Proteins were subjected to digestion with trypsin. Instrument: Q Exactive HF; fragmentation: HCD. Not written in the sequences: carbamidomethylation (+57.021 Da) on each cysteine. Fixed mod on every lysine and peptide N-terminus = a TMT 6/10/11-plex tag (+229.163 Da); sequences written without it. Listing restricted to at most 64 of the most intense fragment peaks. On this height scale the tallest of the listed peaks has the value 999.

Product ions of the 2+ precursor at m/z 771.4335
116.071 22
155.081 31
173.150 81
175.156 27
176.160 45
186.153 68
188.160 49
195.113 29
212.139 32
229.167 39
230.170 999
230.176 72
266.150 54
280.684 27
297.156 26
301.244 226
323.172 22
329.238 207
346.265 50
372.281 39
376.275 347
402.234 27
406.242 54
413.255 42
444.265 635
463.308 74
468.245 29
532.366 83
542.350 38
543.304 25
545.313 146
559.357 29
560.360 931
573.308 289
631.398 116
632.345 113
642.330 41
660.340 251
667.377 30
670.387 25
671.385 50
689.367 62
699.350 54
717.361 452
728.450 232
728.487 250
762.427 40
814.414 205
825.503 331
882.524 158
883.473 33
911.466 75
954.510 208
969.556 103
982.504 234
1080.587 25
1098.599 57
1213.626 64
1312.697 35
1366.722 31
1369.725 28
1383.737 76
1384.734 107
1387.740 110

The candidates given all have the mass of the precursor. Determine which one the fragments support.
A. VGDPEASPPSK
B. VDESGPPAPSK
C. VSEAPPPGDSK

B

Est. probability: 99%
Fragment matches:
155.08,internal GP
195.11,internal PP
230.17,tag ion
266.15,internal PPA
301.24,a1
323.17,internal GPPA
329.24,b1
376.28,y1
413.26,y6 2+
444.27,b2
463.31,y2
542.35,y3-H2O
545.31,a3
560.36,y3
573.31,b3
631.40,y4
632.35,a4
642.33,b4-H2O
660.34,b4
689.37,a5
699.35,b5-H2O
717.36,b5
728.45,y5
762.43,prec-H2O 2+
814.41,b6
825.50,y6
882.52,y7
883.47,a7
911.47,b7
954.51,a8
969.56,y8
982.50,b8
1080.59,y9-H2O
1098.60,y9
1213.63,y10